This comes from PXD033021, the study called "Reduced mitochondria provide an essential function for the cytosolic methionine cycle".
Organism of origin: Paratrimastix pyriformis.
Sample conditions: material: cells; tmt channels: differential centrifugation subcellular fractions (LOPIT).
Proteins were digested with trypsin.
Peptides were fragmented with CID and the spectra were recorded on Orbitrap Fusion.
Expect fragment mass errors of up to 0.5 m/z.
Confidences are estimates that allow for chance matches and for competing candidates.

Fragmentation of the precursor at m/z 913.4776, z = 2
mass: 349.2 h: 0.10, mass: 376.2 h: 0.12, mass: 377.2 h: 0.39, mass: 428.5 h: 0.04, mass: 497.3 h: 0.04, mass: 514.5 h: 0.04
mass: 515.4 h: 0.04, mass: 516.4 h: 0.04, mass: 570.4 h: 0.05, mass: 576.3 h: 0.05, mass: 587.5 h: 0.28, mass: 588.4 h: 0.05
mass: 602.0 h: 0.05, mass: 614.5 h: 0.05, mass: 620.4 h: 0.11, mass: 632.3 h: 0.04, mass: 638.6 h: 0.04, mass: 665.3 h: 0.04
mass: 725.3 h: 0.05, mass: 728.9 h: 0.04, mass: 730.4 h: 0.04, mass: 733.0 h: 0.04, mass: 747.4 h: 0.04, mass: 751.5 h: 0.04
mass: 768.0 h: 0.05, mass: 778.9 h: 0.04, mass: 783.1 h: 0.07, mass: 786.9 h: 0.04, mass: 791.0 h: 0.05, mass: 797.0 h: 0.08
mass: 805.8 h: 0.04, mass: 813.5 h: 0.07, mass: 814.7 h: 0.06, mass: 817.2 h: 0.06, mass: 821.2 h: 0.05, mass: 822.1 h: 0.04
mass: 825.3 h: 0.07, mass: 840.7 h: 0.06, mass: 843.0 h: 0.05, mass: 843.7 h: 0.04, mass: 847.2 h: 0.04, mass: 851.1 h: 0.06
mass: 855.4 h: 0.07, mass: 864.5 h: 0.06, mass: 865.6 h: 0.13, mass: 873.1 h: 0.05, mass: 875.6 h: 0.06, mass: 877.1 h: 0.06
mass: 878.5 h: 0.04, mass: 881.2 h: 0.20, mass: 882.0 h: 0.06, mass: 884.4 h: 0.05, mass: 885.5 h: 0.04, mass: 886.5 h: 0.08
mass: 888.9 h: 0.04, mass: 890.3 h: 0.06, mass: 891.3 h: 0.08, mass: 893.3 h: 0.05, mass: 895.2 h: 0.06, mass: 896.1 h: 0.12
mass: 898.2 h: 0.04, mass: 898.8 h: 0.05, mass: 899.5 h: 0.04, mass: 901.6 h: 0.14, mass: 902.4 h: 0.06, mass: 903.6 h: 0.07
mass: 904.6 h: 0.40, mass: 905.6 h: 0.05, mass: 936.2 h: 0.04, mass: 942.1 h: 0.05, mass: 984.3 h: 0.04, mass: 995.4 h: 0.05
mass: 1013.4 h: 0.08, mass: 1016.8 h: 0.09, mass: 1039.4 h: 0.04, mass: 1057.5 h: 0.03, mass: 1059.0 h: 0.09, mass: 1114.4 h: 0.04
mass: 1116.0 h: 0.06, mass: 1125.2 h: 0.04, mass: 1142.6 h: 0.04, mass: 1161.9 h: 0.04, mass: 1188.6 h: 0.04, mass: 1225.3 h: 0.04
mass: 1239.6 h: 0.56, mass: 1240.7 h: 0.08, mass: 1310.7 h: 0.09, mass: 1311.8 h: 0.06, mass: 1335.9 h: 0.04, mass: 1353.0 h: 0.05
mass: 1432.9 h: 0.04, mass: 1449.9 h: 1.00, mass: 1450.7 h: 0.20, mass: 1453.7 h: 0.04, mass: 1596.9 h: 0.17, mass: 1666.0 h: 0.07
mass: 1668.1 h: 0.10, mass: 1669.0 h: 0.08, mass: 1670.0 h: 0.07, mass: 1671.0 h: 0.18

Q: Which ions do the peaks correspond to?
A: 665.3: y5, 1013.4: y8, 1142.6: y9, 1239.6: y10, 620.4: y10^2, 1449.9: y12, 377.2: b1, 587.5: b3, 813.5: b5, 995.4: y8-H2O, 349.2: a1, 904.6: parent-H2O^2, 588.4: b3 iso1, 1240.7: y10 iso1, 1450.7: y12 iso1

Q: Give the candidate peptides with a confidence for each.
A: (tmt)-FPLPESFNYQQAR
Confidence: probable

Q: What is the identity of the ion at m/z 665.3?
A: That peak, m/z 665.3, is y5: the last 5 residues (YQQAR), charge 1+.